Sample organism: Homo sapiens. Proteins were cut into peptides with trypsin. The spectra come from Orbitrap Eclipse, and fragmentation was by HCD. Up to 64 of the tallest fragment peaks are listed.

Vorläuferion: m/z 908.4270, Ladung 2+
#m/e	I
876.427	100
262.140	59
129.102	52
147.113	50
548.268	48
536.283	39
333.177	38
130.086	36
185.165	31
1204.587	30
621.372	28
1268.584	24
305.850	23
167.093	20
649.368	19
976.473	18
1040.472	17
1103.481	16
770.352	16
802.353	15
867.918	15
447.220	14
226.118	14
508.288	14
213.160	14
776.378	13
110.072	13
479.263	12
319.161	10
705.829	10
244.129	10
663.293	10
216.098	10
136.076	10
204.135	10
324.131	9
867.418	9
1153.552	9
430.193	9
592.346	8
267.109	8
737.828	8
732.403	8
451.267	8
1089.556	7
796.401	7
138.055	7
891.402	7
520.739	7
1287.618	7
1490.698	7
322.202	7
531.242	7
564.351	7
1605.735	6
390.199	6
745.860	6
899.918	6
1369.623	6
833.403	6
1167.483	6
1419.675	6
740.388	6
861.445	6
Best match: VIEH[+57.0215]IM[+15.9949]EDLDTNADK
Chance of being right: 75%
Next best: none in contention
Measured neutral mass: 1814.839 Da
Ion assignments: 110.072 (imm. H) | 129.102 (y1-H2O+) | 130.086 (y1-NH3+) | 147.113 (y1+) | 185.165 (a2+) | 213.160 (b2+) | 216.098 (internal TN) | 244.129 (y2-H2O+) | 262.140 (y2+) | 324.131 (internal EH[+57.0215]) | 333.177 (y3+) | 430.193 (y4-NH3+) | 447.220 (y4+) | 508.288 (a4+) | 520.739 (b8++) | 531.242 (y5-NH3+) | 536.283 (b4+) | 548.268 (y5+) | 621.372 (a5+) | 649.368 (b5+) | 663.293 (y6+) | 705.829 (y12-CH4SO++) | 732.403 (b6-CH4SO+) | 737.828 (y12++) | 770.352 (y13-CH4SO++) | 776.378 (y7+) | 796.401 (b6+) | 802.353 (y13++) | 861.445 (b7-CH4SO+) | 876.427 (prec-CH4SO++) | 891.402 (y8+) | 899.918 (prec-NH3++) | 976.473 (b8-CH4SO+) | 1040.472 (b8+) | 1089.556 (b9-CH4SO+) | 1103.481 (y10-CH4SO+) | 1153.552 (b9+) | 1167.483 (y10+) | 1204.587 (b10-CH4SO+) | 1268.584 (b10+) | 1369.623 (b11+) | 1419.675 (b12-CH4SO+) | 1605.735 (b14-CH4SO+)